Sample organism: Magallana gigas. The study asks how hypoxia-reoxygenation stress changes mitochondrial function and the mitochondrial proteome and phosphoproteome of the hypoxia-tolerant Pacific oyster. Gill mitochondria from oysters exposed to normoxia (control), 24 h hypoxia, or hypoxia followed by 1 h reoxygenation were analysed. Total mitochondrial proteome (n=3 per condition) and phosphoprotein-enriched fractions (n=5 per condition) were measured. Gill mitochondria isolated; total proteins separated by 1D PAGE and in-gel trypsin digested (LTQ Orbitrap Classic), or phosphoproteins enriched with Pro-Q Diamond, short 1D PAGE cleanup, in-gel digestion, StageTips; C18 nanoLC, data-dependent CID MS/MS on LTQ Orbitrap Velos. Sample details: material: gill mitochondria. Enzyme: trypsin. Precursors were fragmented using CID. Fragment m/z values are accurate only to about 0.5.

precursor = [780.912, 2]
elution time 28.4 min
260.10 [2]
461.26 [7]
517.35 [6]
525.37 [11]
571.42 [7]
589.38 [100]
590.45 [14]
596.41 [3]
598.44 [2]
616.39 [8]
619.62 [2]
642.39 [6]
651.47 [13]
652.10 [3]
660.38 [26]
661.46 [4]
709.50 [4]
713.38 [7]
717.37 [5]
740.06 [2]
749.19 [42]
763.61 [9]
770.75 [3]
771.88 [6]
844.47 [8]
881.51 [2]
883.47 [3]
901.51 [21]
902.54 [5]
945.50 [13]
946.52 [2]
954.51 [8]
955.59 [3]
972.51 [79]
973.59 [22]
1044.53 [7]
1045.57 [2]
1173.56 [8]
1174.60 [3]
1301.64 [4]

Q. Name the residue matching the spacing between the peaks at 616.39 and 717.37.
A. Observed 100.98, residue mass 101.05, matched to threonine (T).

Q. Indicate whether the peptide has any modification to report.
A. Yes. The peptide carries the following: oxidation on M13.

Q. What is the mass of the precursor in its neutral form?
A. With 1.00728 as the proton mass, (m/z − 1.00728) × 2 = 1559.809 Da.

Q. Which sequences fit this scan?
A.
1. MQKEVTALAPPTM[Oxidation]K (confidence 99%)

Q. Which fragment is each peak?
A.
260.10 b2
517.35 b4
571.42 y5-18
589.38 y5
590.45 y5 isotope
598.44 b5-18
616.39 b5
651.47 y12(2+)
660.38 y6
661.46 y6 isotope
717.37 b6
771.88 precursor-18(2+)
844.47 y8
883.47 b8-18
901.51 b8
902.54 b8 isotope
945.50 y9
946.52 y9 isotope
954.51 b9-18
972.51 b9
973.59 b9 isotope
1044.53 y10
1045.57 y10 isotope
1173.56 y11
1174.60 y11 isotope
1301.64 y12